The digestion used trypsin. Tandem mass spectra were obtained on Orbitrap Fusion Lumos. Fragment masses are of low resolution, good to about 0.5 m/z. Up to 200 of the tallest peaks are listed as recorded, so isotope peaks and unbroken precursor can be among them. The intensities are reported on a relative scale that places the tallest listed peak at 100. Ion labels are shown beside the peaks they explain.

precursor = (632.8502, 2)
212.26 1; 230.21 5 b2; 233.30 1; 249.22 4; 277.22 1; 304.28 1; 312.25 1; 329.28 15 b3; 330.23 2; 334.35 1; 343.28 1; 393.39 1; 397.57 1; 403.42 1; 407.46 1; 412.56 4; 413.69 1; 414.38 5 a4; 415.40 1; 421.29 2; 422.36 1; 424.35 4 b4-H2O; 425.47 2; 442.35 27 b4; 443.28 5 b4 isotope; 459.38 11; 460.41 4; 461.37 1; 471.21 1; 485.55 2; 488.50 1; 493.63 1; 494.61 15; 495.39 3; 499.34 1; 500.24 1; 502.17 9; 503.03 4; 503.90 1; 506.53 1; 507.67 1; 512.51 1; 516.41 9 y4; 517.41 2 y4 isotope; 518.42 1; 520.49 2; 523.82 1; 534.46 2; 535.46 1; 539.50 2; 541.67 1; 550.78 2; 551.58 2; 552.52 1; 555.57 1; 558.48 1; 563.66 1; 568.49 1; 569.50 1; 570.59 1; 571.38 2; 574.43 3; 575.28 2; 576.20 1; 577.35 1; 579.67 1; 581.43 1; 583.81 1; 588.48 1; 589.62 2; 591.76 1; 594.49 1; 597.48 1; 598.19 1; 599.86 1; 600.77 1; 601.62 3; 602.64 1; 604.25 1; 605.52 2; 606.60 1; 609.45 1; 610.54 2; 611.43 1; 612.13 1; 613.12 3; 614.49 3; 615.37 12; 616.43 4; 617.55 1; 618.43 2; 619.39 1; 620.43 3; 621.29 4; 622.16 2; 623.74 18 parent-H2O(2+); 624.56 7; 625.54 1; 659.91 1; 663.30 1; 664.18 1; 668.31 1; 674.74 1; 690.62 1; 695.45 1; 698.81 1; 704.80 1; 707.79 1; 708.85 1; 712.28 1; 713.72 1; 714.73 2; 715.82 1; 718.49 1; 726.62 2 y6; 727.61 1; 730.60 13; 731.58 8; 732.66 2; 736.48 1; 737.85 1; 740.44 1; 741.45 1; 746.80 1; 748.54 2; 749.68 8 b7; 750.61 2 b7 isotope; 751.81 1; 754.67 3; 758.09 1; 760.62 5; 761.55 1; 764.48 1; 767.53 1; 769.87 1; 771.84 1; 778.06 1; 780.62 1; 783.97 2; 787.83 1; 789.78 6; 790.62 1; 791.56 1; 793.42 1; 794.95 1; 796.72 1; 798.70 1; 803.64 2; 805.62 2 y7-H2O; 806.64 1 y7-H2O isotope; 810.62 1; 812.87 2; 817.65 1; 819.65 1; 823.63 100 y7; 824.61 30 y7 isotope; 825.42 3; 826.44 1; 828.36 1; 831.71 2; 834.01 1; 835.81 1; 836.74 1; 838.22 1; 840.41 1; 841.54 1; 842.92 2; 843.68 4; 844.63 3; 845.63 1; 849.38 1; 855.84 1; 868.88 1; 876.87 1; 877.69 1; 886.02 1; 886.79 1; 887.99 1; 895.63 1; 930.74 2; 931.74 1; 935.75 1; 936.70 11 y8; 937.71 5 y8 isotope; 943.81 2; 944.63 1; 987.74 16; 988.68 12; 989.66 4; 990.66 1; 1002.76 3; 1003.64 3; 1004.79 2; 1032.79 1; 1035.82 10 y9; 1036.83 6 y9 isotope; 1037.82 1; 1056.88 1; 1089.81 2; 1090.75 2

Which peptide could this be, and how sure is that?
TQVLPPLPEDR
Certainty: 95%